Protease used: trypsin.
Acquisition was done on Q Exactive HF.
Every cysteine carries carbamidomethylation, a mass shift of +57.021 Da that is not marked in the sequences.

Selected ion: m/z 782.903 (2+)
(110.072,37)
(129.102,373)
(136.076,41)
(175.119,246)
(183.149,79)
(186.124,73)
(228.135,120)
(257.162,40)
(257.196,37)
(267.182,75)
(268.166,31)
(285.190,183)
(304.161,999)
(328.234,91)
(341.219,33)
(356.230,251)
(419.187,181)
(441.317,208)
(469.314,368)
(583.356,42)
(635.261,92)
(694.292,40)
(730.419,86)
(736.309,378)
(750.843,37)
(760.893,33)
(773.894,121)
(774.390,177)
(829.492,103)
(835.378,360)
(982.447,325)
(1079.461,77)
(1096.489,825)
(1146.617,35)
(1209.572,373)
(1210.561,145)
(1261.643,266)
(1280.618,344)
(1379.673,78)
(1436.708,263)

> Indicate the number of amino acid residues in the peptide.
A total of 14 residues.

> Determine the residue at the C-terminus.
R = arginine.

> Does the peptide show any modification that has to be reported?
No modifications to list.

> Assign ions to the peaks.
y1 175.119
b2 186.124
IN internal 228.135
a3 257.196
b3-H2O 267.182
b3-NH3 268.166
b3 285.190
y2 304.161
a4 328.234
GVAI internal 341.219
b4 356.230
y3 419.187
a5 441.317
b5 469.314
b6 583.356
y5 635.261
b7 730.419
y6 736.309
parent-H2O++ 773.894
parent-NH3++ 774.390
b8 829.492
y7 835.378
y8 982.447
y9-NH3 1079.461
y9 1096.489
b11 1146.617
y10 1209.572
b12 1261.643
y11 1280.618
y12 1379.673
y13 1436.708

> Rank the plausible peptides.
KGVAINFVTTDDER, probability 99%